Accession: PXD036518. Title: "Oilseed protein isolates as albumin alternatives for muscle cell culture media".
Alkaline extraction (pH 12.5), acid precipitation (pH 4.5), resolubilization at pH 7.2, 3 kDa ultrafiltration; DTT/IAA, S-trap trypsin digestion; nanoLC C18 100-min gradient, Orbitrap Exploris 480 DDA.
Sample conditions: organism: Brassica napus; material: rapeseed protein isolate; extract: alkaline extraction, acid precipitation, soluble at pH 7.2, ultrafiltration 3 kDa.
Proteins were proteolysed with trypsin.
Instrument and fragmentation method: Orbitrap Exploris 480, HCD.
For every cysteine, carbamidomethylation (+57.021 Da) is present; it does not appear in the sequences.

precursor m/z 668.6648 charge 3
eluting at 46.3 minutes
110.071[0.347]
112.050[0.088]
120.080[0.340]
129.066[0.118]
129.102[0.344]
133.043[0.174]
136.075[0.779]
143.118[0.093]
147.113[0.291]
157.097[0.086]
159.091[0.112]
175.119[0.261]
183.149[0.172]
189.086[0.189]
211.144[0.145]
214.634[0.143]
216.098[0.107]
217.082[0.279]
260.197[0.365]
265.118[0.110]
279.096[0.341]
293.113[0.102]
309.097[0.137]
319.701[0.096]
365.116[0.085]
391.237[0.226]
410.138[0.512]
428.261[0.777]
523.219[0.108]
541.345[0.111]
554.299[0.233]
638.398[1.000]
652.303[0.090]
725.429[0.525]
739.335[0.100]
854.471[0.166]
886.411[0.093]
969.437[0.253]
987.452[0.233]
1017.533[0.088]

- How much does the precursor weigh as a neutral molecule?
  2002.973 Da [(m/z − 1.00728) × 3].

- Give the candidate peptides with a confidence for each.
  SEAINHSFTYESPLPVGR
ID confidence: confident
Close rivals: none in contention

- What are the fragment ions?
    110.071 imm. H
  120.080 imm. F
  129.102 internal VG-CO
  136.075 imm. Y
  157.097 internal VG
  175.119 y1
  183.149 internal PL-CO
  189.086 a2
  211.144 internal PL
  214.634 y4++
  217.082 b2
  265.118 internal TY
  293.113 internal YE
  319.701 y6++
  428.261 y4
  541.345 y5
  638.398 y6
  652.303 b6
  725.429 y7
  739.335 b7
  854.471 y8
  886.411 b8
  969.437 b9-H2O
  987.452 b9
  1017.533 y9

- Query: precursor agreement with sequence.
  We calculate m/z 668.6656, so the error is -1.1 ppm.

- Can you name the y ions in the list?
  y1, y4, y5, y6, y7, y8 and y9.